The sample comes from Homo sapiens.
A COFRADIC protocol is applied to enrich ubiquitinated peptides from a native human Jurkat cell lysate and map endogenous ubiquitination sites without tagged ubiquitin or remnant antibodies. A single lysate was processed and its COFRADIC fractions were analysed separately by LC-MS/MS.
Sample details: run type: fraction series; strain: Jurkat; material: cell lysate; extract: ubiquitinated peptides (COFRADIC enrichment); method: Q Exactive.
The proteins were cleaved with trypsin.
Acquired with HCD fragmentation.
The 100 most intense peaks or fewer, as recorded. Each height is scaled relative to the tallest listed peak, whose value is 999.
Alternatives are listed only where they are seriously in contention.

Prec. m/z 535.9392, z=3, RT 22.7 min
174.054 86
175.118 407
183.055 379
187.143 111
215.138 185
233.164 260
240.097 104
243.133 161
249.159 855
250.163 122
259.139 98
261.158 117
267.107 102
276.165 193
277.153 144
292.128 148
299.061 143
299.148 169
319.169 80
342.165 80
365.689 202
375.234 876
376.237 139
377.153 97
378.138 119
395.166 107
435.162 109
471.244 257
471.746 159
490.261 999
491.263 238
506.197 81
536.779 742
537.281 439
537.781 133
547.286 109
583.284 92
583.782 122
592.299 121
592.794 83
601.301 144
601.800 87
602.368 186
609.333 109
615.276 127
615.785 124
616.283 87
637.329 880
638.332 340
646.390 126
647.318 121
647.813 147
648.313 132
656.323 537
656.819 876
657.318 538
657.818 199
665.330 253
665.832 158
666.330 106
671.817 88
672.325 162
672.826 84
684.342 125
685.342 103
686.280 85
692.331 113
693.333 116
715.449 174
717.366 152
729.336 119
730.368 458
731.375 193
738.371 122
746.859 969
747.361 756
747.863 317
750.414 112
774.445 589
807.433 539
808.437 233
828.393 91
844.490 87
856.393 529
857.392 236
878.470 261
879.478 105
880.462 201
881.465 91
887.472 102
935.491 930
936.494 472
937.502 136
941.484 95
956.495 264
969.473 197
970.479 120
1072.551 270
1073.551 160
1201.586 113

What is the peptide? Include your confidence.
LYQQ(deam)HGAGLFDVTR
Confidence in the match: 95%
Other contenders: LYQ(deam)QHGAGLFDVTR 5%
The fragments leave the site open.

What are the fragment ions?
| m/z | ion |
|---|---|
| 490.261 | y4 |
| 746.859 | y13 2+ |
| 935.491 | y9 |
| 637.329 | y5 |
| 375.234 | y3 |
| 656.819 | b12-H2O 2+ |
| 249.159 | a2 |
| 747.361 | y13 2+ isotope |
| 807.433 | y7 |
| 657.318 | b12-H2O 2+ isotope |
| 656.323 | y12-H2O 2+ |
| 856.393 | b8 |
| 936.494 | y9 isotope |
| 175.118 | y1 |
| 638.332 | y5 isotope |
| 747.863 | y13 2+ 2nd isotope |
| 1072.551 | y10 |
| 878.470 | y8 |
| 233.164 | internal LF-CO |
| 665.330 | y12 2+ |
| 491.263 | y4 isotope |
| 857.392 | b8 isotope |
| 808.437 | y7 isotope |
| 657.818 | b12-H2O 2+ 2nd isotope |
| 969.473 | b9 |
| 276.165 | y2 |
| 1073.551 | y10 isotope |
| 665.832 | y12 2+ isotope |
| 292.128 | internal YQ |
| 277.153 | b2 |
| 601.301 | y11 2+ |
| 376.237 | y3 isotope |
| 937.502 | y9 2nd isotope |
| 250.163 | a2 isotope |
| 592.299 | y11-H2O 2+ |
| 970.479 | b9 isotope |
| 261.158 | internal LF |
| 1201.586 | y11 |
| 750.414 | y6 |
| 395.166 | internal QQ(deam)H |
| 666.330 | y12 2+ 2nd isotope |
| 879.478 | y8 isotope |
| 267.107 | internal Q(deam)H |
| 941.484 | a9 |
| 828.393 | a8 |
| 601.800 | y11 2+ isotope |
| 319.169 | y5 2+ |

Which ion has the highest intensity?
The m/z 490.261 peak is y4, meaning the last 4 residues (DVTR), charge 1+.

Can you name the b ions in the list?
b2, b8 and b9.

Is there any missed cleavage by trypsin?
Zero missed sites.

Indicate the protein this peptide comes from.
Tripeptidyl-peptidase 1 (TPP1, O14773), residues 507 to 520.